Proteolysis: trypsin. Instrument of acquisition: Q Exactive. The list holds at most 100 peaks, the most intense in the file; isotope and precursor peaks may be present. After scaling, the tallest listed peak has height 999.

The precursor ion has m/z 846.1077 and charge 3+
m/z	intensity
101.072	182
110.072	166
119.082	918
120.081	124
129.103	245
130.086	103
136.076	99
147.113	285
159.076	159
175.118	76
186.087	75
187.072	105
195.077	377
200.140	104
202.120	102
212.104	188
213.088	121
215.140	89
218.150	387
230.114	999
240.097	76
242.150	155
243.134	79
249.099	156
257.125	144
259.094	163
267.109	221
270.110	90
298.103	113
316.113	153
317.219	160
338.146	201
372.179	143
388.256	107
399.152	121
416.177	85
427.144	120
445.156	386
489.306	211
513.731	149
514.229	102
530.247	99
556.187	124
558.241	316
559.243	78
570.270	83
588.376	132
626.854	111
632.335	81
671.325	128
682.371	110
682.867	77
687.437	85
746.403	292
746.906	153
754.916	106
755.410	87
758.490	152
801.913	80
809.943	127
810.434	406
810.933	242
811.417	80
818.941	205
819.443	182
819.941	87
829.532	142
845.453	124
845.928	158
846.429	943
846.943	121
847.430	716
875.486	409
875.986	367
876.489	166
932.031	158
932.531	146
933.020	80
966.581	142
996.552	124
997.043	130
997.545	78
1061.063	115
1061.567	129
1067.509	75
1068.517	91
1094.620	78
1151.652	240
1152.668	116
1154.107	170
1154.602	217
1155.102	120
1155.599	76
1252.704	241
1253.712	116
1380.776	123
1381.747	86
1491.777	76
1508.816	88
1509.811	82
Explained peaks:
| m/z | ion |
|---|---|
| 147.113 | y_1 +K |
| 218.150 | y_2 +A |
| 317.219 | y_3 +V |
| 388.256 | y_4 +A |
| 489.306 | y_5 +T |
| 588.376 | y_6 +V |
| 687.437 | y_7 +V |
| 758.490 | y_8 +A |
| 829.532 | y_9 +A |
| 966.581 | y_10 +H |
| 1094.620 | y_12 +GA |
| 1151.652 | y_13 +G |
| 1252.704 | y_14 +T |
| 626.854 | y_14++ |
| 1380.776 | y_15 +Q |
| 1508.816 | y_16 +Q |
| 754.916 | y_16++ |
| 818.941 | y_17++ +Q |
| 875.486 | y_18++ +I |
| 932.031 | y_19++ +I |
| 996.552 | y_20++ +E |
| 1061.063 | y_21++ +E |
| 1154.107 | y_23++ +N[+0.9840]A |
| 230.114 | b_2 +TQ |
| 416.177 | b_4 +N[+0.9840]A |
| 129.103 | y_1-H2O |
| 130.086 | y_1-NH3 |
| 200.140 | y_2-H2O |
| 682.371 | y_15-NH3++ |
| 1491.777 | y_16-NH3 |
| 746.403 | y_16-NH3++ |
| 809.943 | y_17-H2O++ |
| 810.434 | y_17-NH3++ |
| 212.104 | b_2-H2O |
| 213.088 | b_2-NH3 |
| 399.152 | b_4-NH3 |
| 202.120 | a_2 |
| 159.076 | int(TG) |
| 186.087 | int(GGA) |
| 187.072 | int(N[+0.9840]A) |
| 215.140 | int(EI-CO) |
| 242.150 | int(IQ) |
| 243.134 | int(EI) |
| 257.125 | int(QQ) |
| 259.094 | int(EE) |
| 298.103 | int(N[+0.9840]AE-H2O) |
| 316.113 | int(N[+0.9840]AE) |
| 372.179 | int(EEI) |
| 445.156 | int(N[+0.9840]AEE) |
| 101.072 | imm(Q) |
| 110.072 | imm(H) |
| 682.867 | y_15-NH3++ isotope |
| 746.906 | y_16-NH3++ isotope |
| 810.933 | y_17-NH3++ isotope |
| 819.443 | y_17++ isotope |
| 819.941 | y_17++ 2nd isotope |
| 875.986 | y_18++ isotope |
| 876.489 | y_18++ 2nd isotope |
| 932.531 | y_19++ isotope |
| 1061.567 | y_21++ isotope |
| 1154.602 | y_23++ isotope |
| 1155.102 | y_23++ 2nd isotope |
| 1155.599 | y_23++ 3rd isotope |
| 1253.712 | y_14 isotope |
| 1509.811 | y_16 isotope |
Putative peptide: TQN[+0.9840]AEEIIQQQTGGAHAAVVTAVAK
Certainty: highly likely
Next best: none
Molecular formula: C107H178N32O39
Monoisotopic mass: 2535.2929 Da
Error: +3.3 ppm
Residues whose order the peaks leave open: T1-Q2, N3-A4, G14-A15